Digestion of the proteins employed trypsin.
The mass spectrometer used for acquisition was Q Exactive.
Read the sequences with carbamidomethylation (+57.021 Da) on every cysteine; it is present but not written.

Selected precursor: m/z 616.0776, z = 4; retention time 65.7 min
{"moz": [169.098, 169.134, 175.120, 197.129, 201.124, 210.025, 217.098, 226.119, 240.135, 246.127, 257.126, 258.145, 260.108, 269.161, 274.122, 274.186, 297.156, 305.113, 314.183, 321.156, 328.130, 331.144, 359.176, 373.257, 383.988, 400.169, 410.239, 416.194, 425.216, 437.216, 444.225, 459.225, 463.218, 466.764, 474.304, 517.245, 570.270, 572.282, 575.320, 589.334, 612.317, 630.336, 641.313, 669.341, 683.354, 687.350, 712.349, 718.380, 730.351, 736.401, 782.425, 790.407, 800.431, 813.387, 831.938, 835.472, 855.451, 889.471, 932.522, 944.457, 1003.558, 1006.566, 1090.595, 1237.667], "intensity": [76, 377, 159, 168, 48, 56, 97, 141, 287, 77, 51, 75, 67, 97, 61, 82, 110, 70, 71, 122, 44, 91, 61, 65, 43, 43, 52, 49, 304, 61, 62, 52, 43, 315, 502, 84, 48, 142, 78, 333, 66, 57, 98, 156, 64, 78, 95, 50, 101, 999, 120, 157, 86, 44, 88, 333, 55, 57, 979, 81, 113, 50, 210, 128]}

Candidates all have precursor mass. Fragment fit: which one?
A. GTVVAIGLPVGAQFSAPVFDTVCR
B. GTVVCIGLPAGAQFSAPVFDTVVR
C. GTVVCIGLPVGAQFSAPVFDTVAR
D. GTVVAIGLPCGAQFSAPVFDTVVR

Pick B, GTVVCIGLPAGAQFSAPVFDTVVR. Ion matches (b and y): 2 for A, 17 for B, 7 for C and 14 for D.

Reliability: confident, 99%
Annotated peaks:
* 169.098 = int PA
* 169.134 = int PV-CO
* 175.120 = y1
* 197.129 = int PV
* 201.124 = int TV
* 226.119 = int PAG
* 240.135 = b3-H2O
* 246.127 = int CI-CO
* 257.126 = int GAQ
* 258.145 = b3
* 260.108 = int VC
* 274.122 = int CI
* 274.186 = y2
* 297.156 = int PAGA
* 331.144 = int CIG
* 359.176 = int VVC
* 373.257 = y3
* 425.216 = int PAGAQ
* 444.225 = int CIGL
* 459.225 = int PVFD
* 463.218 = int VFDT
* 466.764 = y8²⁺
* 474.304 = y4
* 517.245 = b5
* 572.282 = int PAGAQF
* 589.334 = y5
* 612.317 = b6-H2O
* 630.336 = b6
* 669.341 = b7-H2O
* 687.350 = b7
* 736.401 = y6
* 782.425 = b8-H2O
* 800.431 = b8
* 835.472 = y7
* 932.522 = y8
* 1003.558 = y9
* 1090.595 = y10
* 1237.667 = y11